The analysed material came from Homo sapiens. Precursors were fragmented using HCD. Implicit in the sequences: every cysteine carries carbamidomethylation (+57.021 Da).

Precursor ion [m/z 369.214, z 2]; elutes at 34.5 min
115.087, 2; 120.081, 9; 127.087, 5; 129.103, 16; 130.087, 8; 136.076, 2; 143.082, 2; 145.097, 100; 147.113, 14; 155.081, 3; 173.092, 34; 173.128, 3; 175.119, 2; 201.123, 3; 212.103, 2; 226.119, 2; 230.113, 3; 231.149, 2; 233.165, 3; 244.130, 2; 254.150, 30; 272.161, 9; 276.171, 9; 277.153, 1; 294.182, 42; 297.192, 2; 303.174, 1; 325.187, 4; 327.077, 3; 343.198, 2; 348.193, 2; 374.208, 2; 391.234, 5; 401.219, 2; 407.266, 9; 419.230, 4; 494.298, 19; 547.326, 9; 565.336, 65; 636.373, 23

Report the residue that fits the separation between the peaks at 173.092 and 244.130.
The gap amounts to 71.038; the matching residue is alanine (A) at residue mass 71.037.

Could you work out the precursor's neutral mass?
It is 736.413 Da, since (m/z − 1.00728) × 2 gives that value.

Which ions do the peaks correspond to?
  147.11 y1
  294.18 y2
  407.27 y3
  494.30 y4
  565.34 y5
  636.37 y6
  173.09 b2
  244.13 b3
  129.10 y1-H2O
  130.09 y1-NH3
  276.17 y2-H2O
  277.15 y2-NH3
  547.33 y5-H2O
  155.08 b2-H2O
  226.12 b3-H2O
  145.10 a2
  115.09 internal AA-CO
  143.08 internal AA
  173.13 internal SL-CO
  201.12 internal SL
  212.10 internal AAS-H2O
  230.11 internal AAS
  254.15 internal ASL-H2O
  272.16 internal ASL
  343.20 internal AASL
  348.19 internal SLF
  419.23 internal ASLF
  120.08 Imm-F

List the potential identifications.
TAASLFK
ID confidence: confident

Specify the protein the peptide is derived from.
Proteasome subunit beta type-6 (PSMB6, P28072), residues 112 to 118.

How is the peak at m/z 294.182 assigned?
The peak at m/z 294.182 is y2: the last 2 residues (FK), charge 1+.

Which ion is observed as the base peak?
m/z: 145.097 | Ion: a2 | Description: the first 2 residues (TA), charge 1+, minus CO

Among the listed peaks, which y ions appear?
y1, y2, y3, y4, y5 and y6.